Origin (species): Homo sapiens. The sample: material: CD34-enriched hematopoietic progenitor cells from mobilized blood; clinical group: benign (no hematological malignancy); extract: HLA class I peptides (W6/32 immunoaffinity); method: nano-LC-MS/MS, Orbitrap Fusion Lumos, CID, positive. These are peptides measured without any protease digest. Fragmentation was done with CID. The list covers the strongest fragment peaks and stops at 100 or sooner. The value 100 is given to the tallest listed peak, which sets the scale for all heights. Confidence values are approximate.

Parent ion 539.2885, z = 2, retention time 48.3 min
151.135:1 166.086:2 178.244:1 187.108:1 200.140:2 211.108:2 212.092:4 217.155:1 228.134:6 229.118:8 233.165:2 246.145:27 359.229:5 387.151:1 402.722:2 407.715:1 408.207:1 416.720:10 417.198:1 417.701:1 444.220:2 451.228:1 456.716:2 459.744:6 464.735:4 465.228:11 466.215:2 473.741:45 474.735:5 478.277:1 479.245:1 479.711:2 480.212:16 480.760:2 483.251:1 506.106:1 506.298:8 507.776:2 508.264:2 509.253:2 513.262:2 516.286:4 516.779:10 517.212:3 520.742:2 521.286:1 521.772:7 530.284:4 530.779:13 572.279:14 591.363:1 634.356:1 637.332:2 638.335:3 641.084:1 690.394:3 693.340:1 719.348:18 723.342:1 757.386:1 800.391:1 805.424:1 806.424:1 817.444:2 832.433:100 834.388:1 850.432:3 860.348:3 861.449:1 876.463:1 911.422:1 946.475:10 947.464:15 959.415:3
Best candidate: ARSEQFINL
Estimated confidence: very high, 99%
Other possibilities: n/a
Mods: none
Precursor mass error: +0.9 ppm
Matched intensity: 67%
From protein: Calpain-1 catalytic subunit (CAPN1, P07384)
Location: 472-480
Precursor neutral mass: 1076.562 Da
Marked peaks: 228.134 = y2-18, 229.118 = y2-17, 246.145 = y2, 359.229 = y3, 407.715 = b7-18^2, 408.207 = b7-17^2, 416.720 = b7^2, 444.220 = b4, 464.735 = b8-18^2, 465.228 = b8-17^2, 473.741 = b8^2, 506.298 = y4, 530.284 = precursor-18^2, 530.779 = precursor-17^2, 572.279 = b5, 634.356 = y5, 719.348 = b6, 832.433 = b7, 850.432 = y7, 946.475 = b8